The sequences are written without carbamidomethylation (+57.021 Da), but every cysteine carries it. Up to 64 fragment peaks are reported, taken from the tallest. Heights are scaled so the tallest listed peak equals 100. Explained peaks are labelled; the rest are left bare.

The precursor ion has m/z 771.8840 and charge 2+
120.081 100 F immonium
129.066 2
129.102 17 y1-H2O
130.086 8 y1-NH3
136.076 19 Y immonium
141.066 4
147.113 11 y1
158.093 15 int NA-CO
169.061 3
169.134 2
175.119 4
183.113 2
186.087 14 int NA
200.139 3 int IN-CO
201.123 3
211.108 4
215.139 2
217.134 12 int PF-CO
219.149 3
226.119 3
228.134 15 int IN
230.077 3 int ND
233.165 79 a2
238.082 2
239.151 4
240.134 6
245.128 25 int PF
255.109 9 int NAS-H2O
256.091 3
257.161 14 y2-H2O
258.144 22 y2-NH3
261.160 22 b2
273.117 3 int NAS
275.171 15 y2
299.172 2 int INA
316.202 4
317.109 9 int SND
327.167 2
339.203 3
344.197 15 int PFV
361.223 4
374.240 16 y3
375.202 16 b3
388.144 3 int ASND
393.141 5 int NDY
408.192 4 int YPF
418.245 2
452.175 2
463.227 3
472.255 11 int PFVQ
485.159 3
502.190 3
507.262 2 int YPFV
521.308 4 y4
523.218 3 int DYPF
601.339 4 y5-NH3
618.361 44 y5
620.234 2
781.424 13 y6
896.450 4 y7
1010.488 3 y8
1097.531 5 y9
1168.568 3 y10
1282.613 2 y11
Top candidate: FINASNDYPFVQK - 0.99
Mods: none | Molecular formula: C72H103N17O21 | Calculated mass: 1541.7514 Da | Mass error: +1.3 ppm | Protein match: 4Fe-4S ferredoxin-type domain-containing protein (TDE_1390, Q73MW6) | Protein positions: 230-242 | Neutral mass: 1541.753 Da | Order not fixed by the main ion series: F1-I2

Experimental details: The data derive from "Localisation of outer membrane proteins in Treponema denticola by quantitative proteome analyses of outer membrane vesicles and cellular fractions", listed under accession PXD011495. The specimen is from Treponema denticola ATCC 35405. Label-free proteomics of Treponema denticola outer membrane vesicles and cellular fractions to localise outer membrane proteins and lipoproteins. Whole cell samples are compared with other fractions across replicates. The peptides result from digestion with trypsin. Instrument for these spectra: Q Exactive.